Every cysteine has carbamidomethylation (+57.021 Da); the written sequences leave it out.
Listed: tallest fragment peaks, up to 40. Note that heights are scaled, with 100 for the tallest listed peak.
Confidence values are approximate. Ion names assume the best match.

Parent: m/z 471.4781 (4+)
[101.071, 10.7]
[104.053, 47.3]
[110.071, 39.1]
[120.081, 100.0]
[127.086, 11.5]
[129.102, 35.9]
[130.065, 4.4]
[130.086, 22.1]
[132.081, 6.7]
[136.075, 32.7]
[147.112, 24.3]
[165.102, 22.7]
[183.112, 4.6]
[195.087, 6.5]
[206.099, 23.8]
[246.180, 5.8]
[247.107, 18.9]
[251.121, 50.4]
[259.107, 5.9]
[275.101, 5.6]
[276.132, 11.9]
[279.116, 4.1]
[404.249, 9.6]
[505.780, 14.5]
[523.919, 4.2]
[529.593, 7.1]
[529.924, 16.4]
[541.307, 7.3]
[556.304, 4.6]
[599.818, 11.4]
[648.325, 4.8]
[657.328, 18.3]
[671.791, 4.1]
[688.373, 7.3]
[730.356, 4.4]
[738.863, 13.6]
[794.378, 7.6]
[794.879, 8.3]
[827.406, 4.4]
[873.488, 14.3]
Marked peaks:
- y(1) +K, 147.112
- y(2) +V, 246.180
- y(4) +GT, 404.249
- y(5) +H, 541.307
- y(6) +F, 688.373
- y(8) +GK, 873.488
- y(9)^2 +H, 505.780
- y(10)^2 +T, 556.304
- y(11)^2 +S, 599.818
- y(12)^2 +D, 657.328
- y(13)^2 +Y, 738.863
- b(2) +MF, 279.116
- b(11)^2, 671.791
- y(1)-18, 129.102
- y(1)-17, 130.086
- y(12)-18^2, 648.325
- y(13)-17^2, 730.356
- y(14)-17^2, 794.378
- a(2), 251.121
- int. HG, 195.087
- int. FQ, 276.132
- immonium Q, 101.071
- immonium M, 104.053
- immonium H, 110.071
- immonium F, 120.081
- immonium Y, 136.075
- y(14)-17^2 M+1, 794.879
Ranking:
* MFQYDSTHGKFHGTVK (confidence 0.99)
Modified residues: none | Share of listed intensity explained: 79% | Species: Homo sapiens | Neutral mass: 1881.883 Da

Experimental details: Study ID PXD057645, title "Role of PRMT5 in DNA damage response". Sample species: Homo sapiens. Digestion protease: trypsin. Precursors were fragmented using HCD; instrument: Orbitrap Exploris 240.